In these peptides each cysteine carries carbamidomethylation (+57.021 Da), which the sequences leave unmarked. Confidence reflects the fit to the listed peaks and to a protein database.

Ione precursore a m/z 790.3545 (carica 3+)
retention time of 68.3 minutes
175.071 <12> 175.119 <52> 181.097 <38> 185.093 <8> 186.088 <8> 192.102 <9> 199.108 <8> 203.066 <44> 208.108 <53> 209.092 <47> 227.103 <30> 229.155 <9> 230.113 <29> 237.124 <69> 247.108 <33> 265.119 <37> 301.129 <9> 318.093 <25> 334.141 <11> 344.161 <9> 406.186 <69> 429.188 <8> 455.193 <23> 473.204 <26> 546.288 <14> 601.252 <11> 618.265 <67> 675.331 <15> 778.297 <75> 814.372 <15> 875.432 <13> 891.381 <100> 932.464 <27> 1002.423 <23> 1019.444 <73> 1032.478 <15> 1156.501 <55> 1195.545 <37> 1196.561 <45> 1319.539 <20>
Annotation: y(1) +R at 175.119, y(3) +CA at 406.186, y(5) +PD at 618.265, y(6) +C at 778.297, y(7) +L at 891.381, y(8) +Q at 1019.444, y(9) +H at 1156.501, y(5)-17^2+ at 301.129, y(8)-17 at 1002.423, b(2)-18 at 208.108, b(2)-17 at 209.092, b(4)-17 at 473.204, b(5)-17 at 601.252, b(7)-18 at 814.372, b(9)-18 at 1032.478, b(10)-18 at 1195.545, int. TQ at 230.113, int. YT-28 at 237.124, int. YT-18 at 247.108, int. YT at 265.119, int. DAF at 334.141, int. YHQ at 429.188
Best match: QPYTQVDAFYHQLCPDCAR
Reliability: probable, 90%
Modified residues: only the fixed ones | Theoretical neutral mass: 2368.0365 Da | Error: +2.2 ppm | Share of listed intensity explained: 72% | Bond coverage: 7 of 18 | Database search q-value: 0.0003
Looks chimeric with: SDDPEYPRVDTYGSLEELER/3 at m/z 790.70, with b(2) at 203.066, b(3) at 318.093, y(4) at 546.288, y(5) at 675.331, y(8) at 932.464

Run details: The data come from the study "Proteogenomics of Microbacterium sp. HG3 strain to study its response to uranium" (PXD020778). Sample origin: Microbacterium sp. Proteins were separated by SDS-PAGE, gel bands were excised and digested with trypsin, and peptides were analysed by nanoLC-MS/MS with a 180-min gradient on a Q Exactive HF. Conditions of this sample: strain: HG3. Protease used: trypsin. The peptides were measured on Q Exactive HF.